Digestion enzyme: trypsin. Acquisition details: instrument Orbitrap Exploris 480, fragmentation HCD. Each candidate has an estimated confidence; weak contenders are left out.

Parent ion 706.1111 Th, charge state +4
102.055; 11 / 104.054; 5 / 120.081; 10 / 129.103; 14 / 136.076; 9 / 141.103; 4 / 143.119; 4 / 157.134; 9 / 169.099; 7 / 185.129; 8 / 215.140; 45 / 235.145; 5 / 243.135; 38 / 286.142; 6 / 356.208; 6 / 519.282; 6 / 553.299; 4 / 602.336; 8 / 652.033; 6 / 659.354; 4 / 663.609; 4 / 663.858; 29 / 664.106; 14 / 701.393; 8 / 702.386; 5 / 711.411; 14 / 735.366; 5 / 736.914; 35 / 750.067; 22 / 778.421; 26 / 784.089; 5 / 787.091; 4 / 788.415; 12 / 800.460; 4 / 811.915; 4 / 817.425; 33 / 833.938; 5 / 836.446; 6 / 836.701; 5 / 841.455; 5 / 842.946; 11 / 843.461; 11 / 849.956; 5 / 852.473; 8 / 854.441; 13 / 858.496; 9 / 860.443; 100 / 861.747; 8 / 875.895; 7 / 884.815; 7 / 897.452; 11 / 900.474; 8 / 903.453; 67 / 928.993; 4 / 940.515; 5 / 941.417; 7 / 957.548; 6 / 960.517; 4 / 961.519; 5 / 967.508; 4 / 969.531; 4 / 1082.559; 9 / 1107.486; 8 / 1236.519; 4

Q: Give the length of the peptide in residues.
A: Length: 23 residues.

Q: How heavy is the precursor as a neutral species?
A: Neutral mass: 2820.415 Da; formula: (m/z − 1.00728) × 4.

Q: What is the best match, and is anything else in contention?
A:
- IEESDMYLRPDPATFVVFPWRPR 99%

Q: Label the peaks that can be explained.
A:
102.06  immonium E
104.05  immonium M
120.08  immonium F
136.08  immonium Y
141.10  int(PA-CO)
169.10  int(PA)
215.14  a2
243.14  b2
356.21  y5++
602.34  y9++
652.03  y16+++
711.41  y5
736.91  y12++
750.07  y18+++
788.42  y19+++
817.43  y20+++
833.94  y14-H2O++
841.46  y6-NH3
842.95  y14++
860.44  y21+++
903.45  y22+++
940.52  y7-NH3
957.55  y7

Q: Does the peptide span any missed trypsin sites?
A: No, none.

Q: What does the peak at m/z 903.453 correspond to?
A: Ion: y22+++. m/z: 903.453. Corresponds to the last 22 residues (EESDMYLRPDPATFVVFPWRPR), charge 3+.

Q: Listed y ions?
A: y5, y7, y9, y12, y14, y16, y18, y19, y20, y21 and y22.